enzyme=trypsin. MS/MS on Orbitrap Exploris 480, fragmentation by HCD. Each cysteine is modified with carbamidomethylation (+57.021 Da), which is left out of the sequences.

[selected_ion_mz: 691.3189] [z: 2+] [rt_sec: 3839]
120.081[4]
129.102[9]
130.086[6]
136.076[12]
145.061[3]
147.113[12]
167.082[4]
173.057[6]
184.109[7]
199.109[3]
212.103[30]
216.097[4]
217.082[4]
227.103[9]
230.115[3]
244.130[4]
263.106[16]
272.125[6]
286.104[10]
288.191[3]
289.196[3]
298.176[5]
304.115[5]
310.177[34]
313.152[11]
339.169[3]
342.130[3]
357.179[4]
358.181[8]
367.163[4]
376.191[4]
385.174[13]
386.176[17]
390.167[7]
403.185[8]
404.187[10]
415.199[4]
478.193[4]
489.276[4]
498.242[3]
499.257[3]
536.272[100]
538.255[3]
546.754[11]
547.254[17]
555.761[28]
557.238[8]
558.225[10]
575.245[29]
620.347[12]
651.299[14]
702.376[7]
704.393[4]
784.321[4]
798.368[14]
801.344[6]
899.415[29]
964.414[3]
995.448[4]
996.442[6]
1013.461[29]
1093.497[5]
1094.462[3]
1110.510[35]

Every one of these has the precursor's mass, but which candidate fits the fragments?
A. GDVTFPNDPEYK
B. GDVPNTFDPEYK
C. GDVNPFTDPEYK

Candidate B, GDVPNTFDPEYK. Counting the matched b and y ions gives 8 for A, 11 for B and 9 for C.

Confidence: confident, 99%
Interpreted peaks: 120.08 immonium F; 129.10 y1-H2O; 130.09 y1-NH3; 136.08 immonium Y; 145.06 a2; 147.11 y1; 173.06 b2; 184.11 int PN-CO; 199.11 int PE-CO; 212.10 int PN; 216.10 int NT; 227.10 int PE; 244.13 a3; 272.13 b3; 310.18 y2; 313.15 int PNT; 342.13 int DPE; 390.17 int PEY; 478.19 int NTFD; 536.27 y4; 546.75 y9-H2O(2+); 547.25 y9-NH3(2+); 555.76 y9(2+); 575.25 int PNTFD; 651.30 y5; 798.37 y6; 899.42 y7; 995.45 y8-H2O; 996.44 y8-NH3; 1013.46 y8; 1093.50 y9-NH3; 1110.51 y9